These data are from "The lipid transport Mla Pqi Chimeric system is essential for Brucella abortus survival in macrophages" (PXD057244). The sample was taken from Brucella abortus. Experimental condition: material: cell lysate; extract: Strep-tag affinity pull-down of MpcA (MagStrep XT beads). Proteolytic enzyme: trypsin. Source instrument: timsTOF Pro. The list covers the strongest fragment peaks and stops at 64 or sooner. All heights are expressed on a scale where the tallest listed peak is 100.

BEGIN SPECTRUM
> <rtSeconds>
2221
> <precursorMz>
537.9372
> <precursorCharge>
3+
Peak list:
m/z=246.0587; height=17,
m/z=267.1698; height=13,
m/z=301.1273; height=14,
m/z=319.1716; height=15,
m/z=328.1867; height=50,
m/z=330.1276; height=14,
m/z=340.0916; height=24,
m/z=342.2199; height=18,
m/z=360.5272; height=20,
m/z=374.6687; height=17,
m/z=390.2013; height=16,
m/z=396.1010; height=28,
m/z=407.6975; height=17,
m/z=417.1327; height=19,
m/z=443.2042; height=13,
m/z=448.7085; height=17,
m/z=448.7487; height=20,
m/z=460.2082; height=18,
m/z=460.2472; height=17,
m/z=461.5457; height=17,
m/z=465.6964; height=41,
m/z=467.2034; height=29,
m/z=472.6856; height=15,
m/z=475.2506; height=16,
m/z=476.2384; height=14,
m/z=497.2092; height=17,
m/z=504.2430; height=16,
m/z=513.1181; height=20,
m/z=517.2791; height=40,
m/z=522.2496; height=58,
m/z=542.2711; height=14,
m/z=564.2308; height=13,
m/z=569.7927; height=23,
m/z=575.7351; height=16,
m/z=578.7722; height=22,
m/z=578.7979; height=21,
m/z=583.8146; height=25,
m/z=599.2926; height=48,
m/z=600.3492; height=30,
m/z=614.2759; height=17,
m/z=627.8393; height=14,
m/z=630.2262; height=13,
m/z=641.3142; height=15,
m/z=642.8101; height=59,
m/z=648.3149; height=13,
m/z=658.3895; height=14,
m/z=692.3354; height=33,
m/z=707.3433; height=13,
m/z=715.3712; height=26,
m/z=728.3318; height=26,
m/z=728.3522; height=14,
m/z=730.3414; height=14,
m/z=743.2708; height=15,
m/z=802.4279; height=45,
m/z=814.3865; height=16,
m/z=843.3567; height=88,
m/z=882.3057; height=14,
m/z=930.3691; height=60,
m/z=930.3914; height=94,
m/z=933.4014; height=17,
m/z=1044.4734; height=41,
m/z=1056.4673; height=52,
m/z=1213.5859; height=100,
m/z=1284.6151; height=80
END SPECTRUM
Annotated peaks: b3 at 328.1867; y8²⁺ at 465.6964; y9²⁺ at 522.2496; y4 at 542.2711; y10²⁺ at 578.7722; y5 at 599.2926; y12²⁺ at 642.8101; y13²⁺ at 692.3354; y6 at 728.3318; y7 at 843.3567; y8 at 930.3914; y11 at 1213.5859; y12 at 1284.6151
Best match: DLVAGILSDEGHETR
Reliability: almost certain, 99%
PTMs: none
Elemental formula: C67H110N20O26
Precursor mass error: -0.2 ppm
Explained intensity: 41%
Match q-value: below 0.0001
From protein: NtrX, nitrogen regulation protein NtrX (ntrX, Q57D23)
Residues: 16-30
Precursor neutral mass: 1610.790 Da